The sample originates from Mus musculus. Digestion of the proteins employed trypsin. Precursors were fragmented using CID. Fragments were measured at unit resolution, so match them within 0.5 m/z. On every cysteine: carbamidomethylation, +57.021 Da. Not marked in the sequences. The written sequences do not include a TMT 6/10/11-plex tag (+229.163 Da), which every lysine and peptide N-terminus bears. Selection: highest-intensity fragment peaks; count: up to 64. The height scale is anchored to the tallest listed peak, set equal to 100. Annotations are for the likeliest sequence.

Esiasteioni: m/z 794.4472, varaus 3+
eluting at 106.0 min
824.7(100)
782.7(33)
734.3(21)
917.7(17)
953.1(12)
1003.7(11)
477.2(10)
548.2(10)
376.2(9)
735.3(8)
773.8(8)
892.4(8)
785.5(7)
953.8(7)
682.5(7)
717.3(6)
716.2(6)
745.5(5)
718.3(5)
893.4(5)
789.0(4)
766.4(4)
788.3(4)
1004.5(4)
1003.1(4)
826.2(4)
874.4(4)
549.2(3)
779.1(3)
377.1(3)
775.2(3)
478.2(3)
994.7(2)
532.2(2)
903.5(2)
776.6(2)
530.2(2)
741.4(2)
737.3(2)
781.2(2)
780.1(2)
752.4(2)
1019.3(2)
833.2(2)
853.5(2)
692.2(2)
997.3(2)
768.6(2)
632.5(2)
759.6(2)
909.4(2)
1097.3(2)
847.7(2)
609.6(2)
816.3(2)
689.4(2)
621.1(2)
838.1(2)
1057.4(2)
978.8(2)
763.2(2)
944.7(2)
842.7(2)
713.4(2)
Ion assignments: 376.2: y1 | 377.1: y1 M+1 | 477.2: y2 | 478.2: y2 M+1 | 548.2: y3 | 549.2: y3 M+1 | 692.2: b4 | 717.3: y4-NH3 | 734.3: y4 | 735.3: y4 M+1 | 745.5: y11++ | 824.7: b13++ | 874.4: b6-H2O | 892.4: b6 | 893.4: b6 M+1 | 917.7: b14++ | 953.1: b15++ | 1003.7: b16++
Peptide call: DYIASLPFQVANVWATK - very high, 99%
Molecular formula: C107[13C]8H175N23[15N]2O29 | Explained intensity: 59% | Bonds covered: 6 of 16 | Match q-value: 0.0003 | From protein: Anaphase-promoting complex subunit 1 (Anapc1, P53995) | Residues whose order the peaks leave open: D1-A4, S5-L6, P7-V13